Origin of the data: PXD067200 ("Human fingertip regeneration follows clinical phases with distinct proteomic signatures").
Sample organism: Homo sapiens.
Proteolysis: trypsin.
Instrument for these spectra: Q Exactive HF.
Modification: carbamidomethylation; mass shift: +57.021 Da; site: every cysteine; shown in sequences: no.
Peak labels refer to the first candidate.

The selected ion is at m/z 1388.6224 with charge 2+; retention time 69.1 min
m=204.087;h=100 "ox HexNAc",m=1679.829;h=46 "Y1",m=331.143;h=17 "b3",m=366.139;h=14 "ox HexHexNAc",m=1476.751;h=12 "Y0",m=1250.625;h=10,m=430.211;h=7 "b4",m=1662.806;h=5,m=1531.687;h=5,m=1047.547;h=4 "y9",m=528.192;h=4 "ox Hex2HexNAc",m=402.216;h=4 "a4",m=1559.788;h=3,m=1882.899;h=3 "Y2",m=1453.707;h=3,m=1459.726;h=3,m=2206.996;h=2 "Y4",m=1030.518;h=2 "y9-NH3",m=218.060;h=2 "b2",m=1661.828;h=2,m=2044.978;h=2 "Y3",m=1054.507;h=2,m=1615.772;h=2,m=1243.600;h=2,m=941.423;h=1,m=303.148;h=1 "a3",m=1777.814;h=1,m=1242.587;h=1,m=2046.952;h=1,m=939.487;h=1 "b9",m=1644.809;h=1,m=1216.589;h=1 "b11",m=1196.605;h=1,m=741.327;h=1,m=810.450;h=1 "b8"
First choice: CGLVPVLAENYN[+1298.4760]K isolated at M+1 (90%)
Molecular formula: C115H187N21O55S
Calculated monoisotopic mass: 2774.2202 Da
Bond coverage: 6 of 12
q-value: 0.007
Protein's organism: Homo sapiens
Order not shown by the fragments: C1-G2, P5-A8, N10-Y11, N12-K13